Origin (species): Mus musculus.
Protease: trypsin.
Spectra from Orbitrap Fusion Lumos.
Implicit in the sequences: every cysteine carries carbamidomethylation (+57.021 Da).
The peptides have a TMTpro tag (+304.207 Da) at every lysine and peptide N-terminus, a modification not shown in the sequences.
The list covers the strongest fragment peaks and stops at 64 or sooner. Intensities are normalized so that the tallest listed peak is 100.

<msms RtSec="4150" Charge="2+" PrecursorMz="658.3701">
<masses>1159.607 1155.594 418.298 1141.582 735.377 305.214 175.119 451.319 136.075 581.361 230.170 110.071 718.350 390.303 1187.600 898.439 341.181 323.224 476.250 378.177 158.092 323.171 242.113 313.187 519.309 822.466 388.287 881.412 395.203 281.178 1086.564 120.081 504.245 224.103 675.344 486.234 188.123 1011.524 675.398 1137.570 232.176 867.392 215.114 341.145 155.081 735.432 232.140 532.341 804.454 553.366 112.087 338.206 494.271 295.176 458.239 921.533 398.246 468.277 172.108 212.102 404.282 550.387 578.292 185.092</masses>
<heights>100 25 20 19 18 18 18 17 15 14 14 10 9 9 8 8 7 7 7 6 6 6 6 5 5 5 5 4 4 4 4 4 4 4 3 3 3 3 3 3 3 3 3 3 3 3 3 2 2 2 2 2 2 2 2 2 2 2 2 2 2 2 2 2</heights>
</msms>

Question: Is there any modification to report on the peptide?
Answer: No, none.

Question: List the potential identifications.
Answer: LYPGSVYGR
ID confidence: almost certain, 99%
Competing matches: none close

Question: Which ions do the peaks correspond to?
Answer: 112.087 is imm. R-NH3, 136.075 is imm. Y, 158.092 is y1-NH3, 175.119 is y1, 215.114 is y2-NH3, 224.103 is int PGS-H2O, 232.140 is y2, 242.113 is int PGS, 305.214 is tag ion, 341.181 is int PGSV, 378.177 is y3-NH3, 390.303 is a1, 395.203 is y3, 418.298 is b1, 494.271 is y4, 504.245 is int PGSVY, 553.366 is a2, 581.361 is b2, 718.350 is y7-NH3, 735.377 is y7, 735.432 is b4, 804.454 is b5-H2O, 822.466 is b5, 881.412 is y8-NH3, 898.439 is y8, 921.533 is b6

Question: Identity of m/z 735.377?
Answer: The ion y7 gives the peak at m/z 735.377; it corresponds to the last 7 residues (PGSVYGR), charge 1+.

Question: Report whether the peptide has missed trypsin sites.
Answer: Zero missed sites.